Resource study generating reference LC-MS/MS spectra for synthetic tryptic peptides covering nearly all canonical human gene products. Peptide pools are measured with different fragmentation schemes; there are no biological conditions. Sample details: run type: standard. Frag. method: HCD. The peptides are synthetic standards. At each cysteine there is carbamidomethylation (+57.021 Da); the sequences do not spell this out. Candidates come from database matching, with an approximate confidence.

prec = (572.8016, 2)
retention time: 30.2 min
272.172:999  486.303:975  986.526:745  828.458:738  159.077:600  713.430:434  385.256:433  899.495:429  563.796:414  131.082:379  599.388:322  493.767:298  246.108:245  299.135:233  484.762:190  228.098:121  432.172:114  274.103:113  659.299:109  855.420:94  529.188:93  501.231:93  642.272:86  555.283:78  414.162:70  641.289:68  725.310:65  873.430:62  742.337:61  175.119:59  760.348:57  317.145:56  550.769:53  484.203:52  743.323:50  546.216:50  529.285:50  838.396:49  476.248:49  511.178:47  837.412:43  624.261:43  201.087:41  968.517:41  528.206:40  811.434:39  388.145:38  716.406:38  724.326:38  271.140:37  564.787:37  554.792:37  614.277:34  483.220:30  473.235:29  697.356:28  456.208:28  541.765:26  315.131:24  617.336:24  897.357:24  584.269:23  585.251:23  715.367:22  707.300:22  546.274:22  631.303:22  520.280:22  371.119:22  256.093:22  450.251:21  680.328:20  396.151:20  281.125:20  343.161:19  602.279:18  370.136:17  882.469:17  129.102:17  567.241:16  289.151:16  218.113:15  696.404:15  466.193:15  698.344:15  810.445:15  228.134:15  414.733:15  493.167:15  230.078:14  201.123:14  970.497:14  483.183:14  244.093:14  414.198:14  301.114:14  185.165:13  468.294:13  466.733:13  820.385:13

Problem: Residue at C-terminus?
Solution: Arginine, symbol R.

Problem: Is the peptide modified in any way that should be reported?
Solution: No modification to report.

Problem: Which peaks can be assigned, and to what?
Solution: 131.082: a2 | 159.077: b2 | 175.119: y1 | 218.113: a3 | 228.098: b3-18 | 228.134: int. NL | 230.078: int. DN | 246.108: b3 | 256.093: int. SAD-18 | 272.172: y2 | 274.103: int. SAD | 289.151: a4 | 299.135: b4-18 | 301.114: int. ADN | 317.145: b4 | 343.161: int. DNL | 385.256: y3 | 388.145: int. SADN | 414.162: b5-18 | 414.198: int. ADNL | 414.733: y7^2+ | 432.172: b5 | 450.251: y8^2+ | 468.294: y4-18 | 484.762: y9-18^2+ | 486.303: y4 | 493.767: y9^2+ | 520.280: y10-18^2+ | 528.206: b6-18 | 529.188: b6-17 | 529.285: y10^2+ | 546.216: b6 | 563.796: prec-18^2+ | 599.388: y5 | 631.303: a7 | 641.289: b7-18 | 642.272: b7-17 | 659.299: b7 | 696.404: y6-17 | 713.430: y6 | 742.337: b8-18 | 743.323: b8-17 | 760.348: b8 | 810.445: y7-18 | 811.434: y7-17 | 828.458: y7 | 855.420: b9-18 | 873.430: b9 | 882.469: y8-17 | 899.495: y8 | 968.517: y9-18 | 986.526: y9

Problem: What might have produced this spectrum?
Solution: SASADNLTLPR [0.99]

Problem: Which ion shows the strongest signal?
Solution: You are looking at y2 at m/z 272.172, which corresponds to the last 2 residues (PR), charge 1+.

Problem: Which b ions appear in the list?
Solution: b2, b3, b4, b5, b6, b7, b8 and b9.

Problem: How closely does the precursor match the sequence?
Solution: The calculated value is m/z 572.8015, and the resulting error is +0.2 ppm.